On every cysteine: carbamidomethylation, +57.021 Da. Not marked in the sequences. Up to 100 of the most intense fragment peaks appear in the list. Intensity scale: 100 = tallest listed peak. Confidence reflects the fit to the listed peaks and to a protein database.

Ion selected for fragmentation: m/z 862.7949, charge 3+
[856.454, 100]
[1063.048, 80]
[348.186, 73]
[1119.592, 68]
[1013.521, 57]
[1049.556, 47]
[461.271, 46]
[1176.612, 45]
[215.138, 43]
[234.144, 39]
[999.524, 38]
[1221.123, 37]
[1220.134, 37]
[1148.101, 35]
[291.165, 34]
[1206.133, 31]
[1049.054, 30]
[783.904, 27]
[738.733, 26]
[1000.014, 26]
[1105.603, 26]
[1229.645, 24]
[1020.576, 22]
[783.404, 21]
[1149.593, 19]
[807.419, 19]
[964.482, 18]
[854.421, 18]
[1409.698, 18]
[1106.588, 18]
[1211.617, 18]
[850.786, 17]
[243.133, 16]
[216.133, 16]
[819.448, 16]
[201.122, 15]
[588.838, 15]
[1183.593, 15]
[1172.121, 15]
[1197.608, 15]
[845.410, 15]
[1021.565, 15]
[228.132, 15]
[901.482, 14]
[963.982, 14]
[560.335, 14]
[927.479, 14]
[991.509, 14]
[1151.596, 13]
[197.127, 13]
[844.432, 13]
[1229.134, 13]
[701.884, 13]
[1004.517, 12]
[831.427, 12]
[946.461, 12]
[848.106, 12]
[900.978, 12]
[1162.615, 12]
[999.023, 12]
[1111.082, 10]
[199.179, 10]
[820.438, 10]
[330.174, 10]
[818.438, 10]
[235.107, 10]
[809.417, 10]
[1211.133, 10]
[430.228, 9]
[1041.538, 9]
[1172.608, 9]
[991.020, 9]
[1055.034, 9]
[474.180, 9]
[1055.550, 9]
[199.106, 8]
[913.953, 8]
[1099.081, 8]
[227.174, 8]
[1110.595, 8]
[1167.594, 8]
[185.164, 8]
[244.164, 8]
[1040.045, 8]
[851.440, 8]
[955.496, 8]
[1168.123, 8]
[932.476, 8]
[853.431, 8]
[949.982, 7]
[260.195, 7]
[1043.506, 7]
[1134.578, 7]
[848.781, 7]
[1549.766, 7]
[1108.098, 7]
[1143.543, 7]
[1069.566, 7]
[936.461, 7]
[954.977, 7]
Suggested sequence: EIESLGRAVNNPERPYTVVLGGSK at M+1
Conf.: 90%
Also possible: none close
Monoisotopic mass: 2584.3609 Da | Bonds covered: 16 of 23 | Precursor neutral mass: 2585.363 Da (M+1 peak) | Residues whose order the peaks leave open: S4-R7, V9-N10, P12-E13, P15-T17
Annotated peaks: b8 = 856.454 | b19 2+ = 1063.048 | y4 = 348.186 | b20 2+ = 1119.592 | b18 2+ = 1013.521 | y5 = 461.271 | b22 2+ = 1176.612 | a2 = 215.138 | y2 = 234.144 | y19-NH3 2+ iso1 = 999.524 | b23 2+ = 1220.134 | b21 2+ = 1148.101 | y3 = 291.165 | b14 2+ iso1 = 783.904 | y21 3+ = 738.733 | y10 = 1020.576 | b14 2+ = 783.404 | y15-NH3 2+ = 807.419 | b17 2+ iso1 = 964.482 | b13 = 1409.698 | b23-NH3 2+ = 1211.617 | b2 = 243.133 | y2-H2O = 216.133 | y23 3+ = 819.448 | int SL = 201.122 | y11 2+ = 588.838 | b11 = 1183.593 | y22 2+ = 1172.121 | int LGG = 228.132 | y17 2+ iso1 = 901.482 | b17 2+ = 963.982 | y6 = 560.335 | y13 2+ = 701.884 | b18-H2O 2+ = 1004.517 | y17 2+ = 900.978 | y19-NH3 2+ = 999.023 | b20-NH3 2+ = 1111.082 | y4-H2O = 330.174 | b23-H2O 2+ = 1211.133 | y21-NH3 2+ = 1099.081 | b20-H2O 2+ = 1110.595 | b22-H2O 2+ = 1167.594 | b10 = 1069.566 | b17-H2O 2+ = 954.977

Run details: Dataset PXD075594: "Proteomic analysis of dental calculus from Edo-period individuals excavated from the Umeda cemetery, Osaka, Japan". Experimental condition: organism: Homo sapiens; material: dental calculus (archaeological). The digest was prepared with trypsin. Data were collected with HCD fragmentation on Q Exactive Plus.